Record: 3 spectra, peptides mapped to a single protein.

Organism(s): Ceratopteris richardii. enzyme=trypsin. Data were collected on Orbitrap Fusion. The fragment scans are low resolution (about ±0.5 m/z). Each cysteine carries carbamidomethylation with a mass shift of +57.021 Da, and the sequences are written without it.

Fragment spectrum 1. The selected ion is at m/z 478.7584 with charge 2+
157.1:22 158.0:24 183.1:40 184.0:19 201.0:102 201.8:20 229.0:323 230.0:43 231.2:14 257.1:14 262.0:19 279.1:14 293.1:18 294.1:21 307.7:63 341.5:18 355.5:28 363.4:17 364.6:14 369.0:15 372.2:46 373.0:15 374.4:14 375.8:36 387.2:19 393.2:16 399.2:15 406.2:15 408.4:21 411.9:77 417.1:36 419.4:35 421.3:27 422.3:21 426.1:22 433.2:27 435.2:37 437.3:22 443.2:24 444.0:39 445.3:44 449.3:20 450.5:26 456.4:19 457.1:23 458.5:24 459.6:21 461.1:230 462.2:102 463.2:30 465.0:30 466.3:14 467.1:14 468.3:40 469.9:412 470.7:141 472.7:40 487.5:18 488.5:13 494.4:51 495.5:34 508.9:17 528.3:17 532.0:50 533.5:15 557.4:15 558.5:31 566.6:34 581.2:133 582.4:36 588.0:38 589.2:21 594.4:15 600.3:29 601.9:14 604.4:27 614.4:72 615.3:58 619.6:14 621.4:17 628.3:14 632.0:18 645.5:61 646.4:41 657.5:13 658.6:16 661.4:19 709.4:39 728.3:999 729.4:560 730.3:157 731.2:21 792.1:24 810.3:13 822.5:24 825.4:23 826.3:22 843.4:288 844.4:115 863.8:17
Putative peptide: IDFSSIFK (very strong, 98%)
Ion assignments:
m/z 201.0: a2
m/z 229.0: b2
m/z 294.1: y2
m/z 435.2: a4
m/z 463.2: b4
m/z 469.9: precursor-H2O++
m/z 581.2: y5
m/z 728.3: y6
m/z 729.4: y6 isotope
m/z 825.4: y7-H2O
m/z 843.4: y7
m/z 844.4: y7 isotope

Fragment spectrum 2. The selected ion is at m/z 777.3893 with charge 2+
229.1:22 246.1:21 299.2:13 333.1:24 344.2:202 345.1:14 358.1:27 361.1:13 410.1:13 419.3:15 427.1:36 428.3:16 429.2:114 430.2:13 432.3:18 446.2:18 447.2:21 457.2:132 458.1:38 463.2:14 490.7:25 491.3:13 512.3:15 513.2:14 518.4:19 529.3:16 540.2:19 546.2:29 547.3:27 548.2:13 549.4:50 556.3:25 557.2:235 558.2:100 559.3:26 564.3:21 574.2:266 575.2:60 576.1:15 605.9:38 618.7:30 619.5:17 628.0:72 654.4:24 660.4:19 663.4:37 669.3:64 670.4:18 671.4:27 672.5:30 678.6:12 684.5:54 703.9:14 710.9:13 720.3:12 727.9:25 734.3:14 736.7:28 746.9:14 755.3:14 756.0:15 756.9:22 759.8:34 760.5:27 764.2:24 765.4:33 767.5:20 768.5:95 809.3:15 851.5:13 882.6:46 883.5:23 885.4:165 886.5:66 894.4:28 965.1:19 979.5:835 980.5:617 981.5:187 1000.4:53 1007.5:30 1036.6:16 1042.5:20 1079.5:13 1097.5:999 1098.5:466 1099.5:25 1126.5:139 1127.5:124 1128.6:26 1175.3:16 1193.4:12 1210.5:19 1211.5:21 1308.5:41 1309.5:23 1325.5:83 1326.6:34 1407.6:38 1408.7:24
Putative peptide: VEDLPDPQLDADVK (very strong, 99%)
Ion assignments:
m/z 246.1: y2
m/z 344.2: b3 or y3-NH3
m/z 429.2: a4
m/z 457.2: b4
m/z 458.1: b4 isotope
m/z 549.4: y10++
m/z 605.9: y11++
m/z 663.4: y12++
m/z 669.3: b6
m/z 670.4: b6 isotope
m/z 727.9: y13++
m/z 768.5: precursor-H2O++
m/z 885.4: y8
m/z 886.5: y8 isotope
m/z 894.4: b8
m/z 1000.4: y9
m/z 1007.5: b9
m/z 1097.5: y10
m/z 1098.5: y10 isotope
m/z 1325.5: y12
m/z 1326.6: y12 isotope
m/z 1407.6: b13
m/z 1408.7: b13 isotope

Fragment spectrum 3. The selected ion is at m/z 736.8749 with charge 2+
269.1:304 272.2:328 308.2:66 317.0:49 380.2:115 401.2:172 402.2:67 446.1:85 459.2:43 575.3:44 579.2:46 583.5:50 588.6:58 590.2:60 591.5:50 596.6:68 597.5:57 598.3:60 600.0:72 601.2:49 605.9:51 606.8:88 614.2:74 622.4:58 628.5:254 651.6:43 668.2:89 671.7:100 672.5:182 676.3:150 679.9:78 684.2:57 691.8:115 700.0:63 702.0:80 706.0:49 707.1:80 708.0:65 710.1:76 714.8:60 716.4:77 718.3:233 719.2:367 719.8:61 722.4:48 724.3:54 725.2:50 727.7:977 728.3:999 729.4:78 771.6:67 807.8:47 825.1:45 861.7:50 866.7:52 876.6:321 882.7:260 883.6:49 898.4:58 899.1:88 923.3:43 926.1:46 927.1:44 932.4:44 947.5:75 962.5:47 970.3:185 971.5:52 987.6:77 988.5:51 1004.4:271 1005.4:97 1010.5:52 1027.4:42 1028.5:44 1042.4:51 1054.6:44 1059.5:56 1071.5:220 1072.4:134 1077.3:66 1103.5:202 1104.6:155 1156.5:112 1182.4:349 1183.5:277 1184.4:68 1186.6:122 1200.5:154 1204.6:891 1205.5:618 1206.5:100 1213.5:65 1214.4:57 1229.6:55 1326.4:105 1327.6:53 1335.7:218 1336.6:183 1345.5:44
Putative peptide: HMTVQSLTEEGLK (very strong, 99%)
Ion assignments:
m/z 269.1: b2
m/z 446.1: y4
m/z 575.3: y5
m/z 579.2: b5-H2O
m/z 668.2: y12++
m/z 676.3: y6
m/z 684.2: b6
m/z 727.7: precursor-H2O++
m/z 876.6: y8
m/z 898.4: b8
m/z 987.6: y9-NH3
m/z 988.5: y9-NH3 isotope
m/z 1004.4: y9
m/z 1005.4: y9 isotope
m/z 1010.5: b9-NH3
m/z 1027.4: b9
m/z 1103.5: y10
m/z 1104.6: y10 isotope
m/z 1156.5: b10
m/z 1186.6: y11-H2O
m/z 1204.6: y11
m/z 1205.5: y11 isotope
m/z 1213.5: b11
m/z 1214.4: b11 isotope
m/z 1326.4: b12
m/z 1327.6: b12 isotope
m/z 1335.7: y12
m/z 1336.6: y12 isotope

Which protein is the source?
histidinol dehydrogenase (KP509_29G061700, A0A8T2R976).

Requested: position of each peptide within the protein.
IDFSSIFK (92-99), VEDLPDPQLDADVK (135-148), HMTVQSLTEEGLK (457-469).

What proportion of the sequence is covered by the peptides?
7% of the sequence (35 out of 502 residues).